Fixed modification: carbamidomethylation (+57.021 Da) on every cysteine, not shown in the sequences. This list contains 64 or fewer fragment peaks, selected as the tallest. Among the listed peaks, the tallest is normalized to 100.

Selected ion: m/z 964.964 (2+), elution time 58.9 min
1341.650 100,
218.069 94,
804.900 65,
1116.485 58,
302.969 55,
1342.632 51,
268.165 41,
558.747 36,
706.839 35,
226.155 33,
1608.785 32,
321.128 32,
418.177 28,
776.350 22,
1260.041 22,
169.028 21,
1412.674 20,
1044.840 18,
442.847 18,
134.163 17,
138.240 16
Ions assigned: 776.350 [y7] | 1116.485 [y10 +PQD] | 558.747 [y10²⁺] | 1412.674 [y13 +APK] | 706.839 [y13²⁺] | 1608.785 [y15 +PV] | 804.900 [y15²⁺] | 321.128 [b2 +[Acetyl]-MF] | 418.177 [b3 +P] | 226.155 [int PK] | 268.165 [int PVA]
Leading candidate: [Acetyl]-MFPVAPKPQDSSQPSDR (0.90)
Modified residues: acetylation on the N-terminus
Chemical formula: C83H129N23O28S
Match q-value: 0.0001
Protein: Centrosomal protein of 70 kDa (CEP70, Q8NHQ1)
Species: Homo sapiens
Observed mass: 1927.913 Da
Residues the ladder does not order: M1-F2, A5-K7, P8-D10, S11-R17

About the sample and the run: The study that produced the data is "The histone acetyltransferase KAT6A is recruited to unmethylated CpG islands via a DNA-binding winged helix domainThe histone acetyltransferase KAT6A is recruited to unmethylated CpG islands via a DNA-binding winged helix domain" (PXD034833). Material from Homo sapiens was analysed. Conditions of this sample: strain: HEK293; material: cells; extract: FLAG immunoprecipitation. Peptides were generated by digestion with trypsin. Instrument = Q Exactive HF; fragmentation = HCD.